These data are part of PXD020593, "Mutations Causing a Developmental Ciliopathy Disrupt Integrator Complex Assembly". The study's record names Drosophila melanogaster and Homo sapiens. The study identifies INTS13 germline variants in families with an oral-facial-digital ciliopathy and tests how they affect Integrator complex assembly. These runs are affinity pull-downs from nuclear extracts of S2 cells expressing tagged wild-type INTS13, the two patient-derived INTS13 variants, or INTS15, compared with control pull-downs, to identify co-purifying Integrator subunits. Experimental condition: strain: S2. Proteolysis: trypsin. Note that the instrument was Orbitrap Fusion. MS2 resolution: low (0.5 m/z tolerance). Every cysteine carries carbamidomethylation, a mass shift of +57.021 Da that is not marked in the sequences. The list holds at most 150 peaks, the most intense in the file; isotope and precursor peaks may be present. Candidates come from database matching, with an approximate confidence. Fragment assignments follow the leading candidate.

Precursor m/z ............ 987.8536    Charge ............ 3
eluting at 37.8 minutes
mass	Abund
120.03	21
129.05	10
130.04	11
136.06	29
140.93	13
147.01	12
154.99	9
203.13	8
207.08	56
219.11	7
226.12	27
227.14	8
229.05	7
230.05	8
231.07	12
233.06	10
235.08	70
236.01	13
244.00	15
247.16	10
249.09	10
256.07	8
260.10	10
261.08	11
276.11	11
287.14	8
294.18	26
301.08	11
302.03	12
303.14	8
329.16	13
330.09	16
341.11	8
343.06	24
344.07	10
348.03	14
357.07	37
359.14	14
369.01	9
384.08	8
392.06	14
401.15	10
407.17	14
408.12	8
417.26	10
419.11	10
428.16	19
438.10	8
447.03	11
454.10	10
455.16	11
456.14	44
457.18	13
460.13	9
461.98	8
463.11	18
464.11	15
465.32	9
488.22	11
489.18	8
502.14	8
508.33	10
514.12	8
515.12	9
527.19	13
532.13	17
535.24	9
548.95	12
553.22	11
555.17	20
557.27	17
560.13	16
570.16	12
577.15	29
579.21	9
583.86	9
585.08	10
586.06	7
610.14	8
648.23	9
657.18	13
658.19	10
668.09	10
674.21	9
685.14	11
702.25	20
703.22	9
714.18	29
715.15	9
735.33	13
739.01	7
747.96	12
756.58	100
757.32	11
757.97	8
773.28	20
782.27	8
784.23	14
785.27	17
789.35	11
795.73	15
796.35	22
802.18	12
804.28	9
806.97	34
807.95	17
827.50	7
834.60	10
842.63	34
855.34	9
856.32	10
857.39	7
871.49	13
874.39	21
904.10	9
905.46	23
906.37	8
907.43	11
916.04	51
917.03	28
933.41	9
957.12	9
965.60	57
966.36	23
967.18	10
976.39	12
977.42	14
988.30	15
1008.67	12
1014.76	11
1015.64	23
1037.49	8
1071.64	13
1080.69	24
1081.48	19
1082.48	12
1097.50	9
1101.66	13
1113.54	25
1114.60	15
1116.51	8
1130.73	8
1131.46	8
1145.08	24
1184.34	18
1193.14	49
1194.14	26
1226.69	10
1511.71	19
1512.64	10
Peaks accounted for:
147.01	y_1 +K
294.18	y_2 +F
407.17	y_3 +I
535.24	y_4 +Q
735.33	y_6 +SL
905.46	y_8 +GL
1113.54	y_10 +HA
1226.69	y_11 +L
1511.71	y_14 +PGM
756.58	y_14^2
806.97	y_15^2 +T
842.63	y_16^2 +A
916.04	y_17^2 +F
965.60	y_18^2 +V
1080.69	y_20^2 +MV
1193.14	y_23^2 +PGA
235.08	b_2 +AY
348.03	b_3 +I
463.11	b_4 +D
577.15	b_5 +N
674.21	b_6 +P
933.41	b_9 +GAM
1131.46	b_11 +VV
129.05	y_1-H2O
130.04	y_1-NH3
276.11	y_2-H2O
330.09	b_3-H2O
560.13	b_5-NH3
657.18	b_6-NH3
785.27	b_8-NH3
207.08	a_2
120.03	imm(F)
136.06	imm(Y)
906.37	y_8 13C
1114.60	y_10 13C
1512.64	y_14 13C
Candidate: AYIDNPGAMVVFATPGMLHAGLSLQIFK
Confidence: 0.99
Theoretical neutral mass: 2960.5292 Da
Precursor error: +3.3 ppm
Explained intensity: 38%
Bond coverage: 20 of 27
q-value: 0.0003
Source protein: Integrator complex subunit 11 (IntS11, Q9VAH9)
Precursor neutral mass: 2960.539 Da
Residues the ladder does not order: A1-Y2, G7-A8, P15-M17, H19-A20, G21-L22, S23-L24